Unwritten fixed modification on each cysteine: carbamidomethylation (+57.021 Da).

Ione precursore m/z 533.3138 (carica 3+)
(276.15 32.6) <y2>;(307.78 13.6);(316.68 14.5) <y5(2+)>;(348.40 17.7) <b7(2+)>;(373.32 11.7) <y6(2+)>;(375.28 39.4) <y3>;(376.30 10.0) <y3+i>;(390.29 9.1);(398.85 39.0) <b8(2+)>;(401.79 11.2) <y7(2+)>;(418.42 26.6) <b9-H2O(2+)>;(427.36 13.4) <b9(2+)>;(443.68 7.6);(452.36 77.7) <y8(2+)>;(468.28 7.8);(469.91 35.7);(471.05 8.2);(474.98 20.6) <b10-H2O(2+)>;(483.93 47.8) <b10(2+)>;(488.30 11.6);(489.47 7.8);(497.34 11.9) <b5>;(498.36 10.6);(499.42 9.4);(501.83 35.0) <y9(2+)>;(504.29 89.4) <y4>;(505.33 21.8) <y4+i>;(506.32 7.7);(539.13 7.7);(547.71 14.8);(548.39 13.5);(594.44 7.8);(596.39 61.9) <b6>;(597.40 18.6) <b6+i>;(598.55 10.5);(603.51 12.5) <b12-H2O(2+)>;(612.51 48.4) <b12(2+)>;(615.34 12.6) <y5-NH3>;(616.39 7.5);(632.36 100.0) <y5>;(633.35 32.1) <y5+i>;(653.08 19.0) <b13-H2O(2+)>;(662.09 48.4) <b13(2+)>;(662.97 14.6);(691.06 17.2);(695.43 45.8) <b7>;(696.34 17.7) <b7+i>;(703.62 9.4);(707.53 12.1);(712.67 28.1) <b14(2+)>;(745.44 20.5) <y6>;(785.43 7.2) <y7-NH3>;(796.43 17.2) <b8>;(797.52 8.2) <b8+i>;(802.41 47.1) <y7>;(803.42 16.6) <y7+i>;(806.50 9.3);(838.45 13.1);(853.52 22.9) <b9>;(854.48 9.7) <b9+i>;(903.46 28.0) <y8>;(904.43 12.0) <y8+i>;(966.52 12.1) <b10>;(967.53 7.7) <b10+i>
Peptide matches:
1) KAPLSVVTGLQEVTR | confident, 99%
PTMs: none
Monoisotopic mass: 1596.9199 Da
Intensity explained: 82%
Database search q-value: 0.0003
Species: Trypanosoma cruzi
Observed mass: 1596.920 Da
Order not fixed by the main ion series: K1-S5

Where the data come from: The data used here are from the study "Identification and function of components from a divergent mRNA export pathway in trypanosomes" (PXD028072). This sample is of Trypanosoma cruzi Dm28c origin. Conditions of this sample: strain: Dm28c; treatment: pull-down bait TcSub2. Proteins were subjected to digestion with trypsin. Run on LTQ Orbitrap XL ETD. MS2 resolution: low (0.5 m/z tolerance).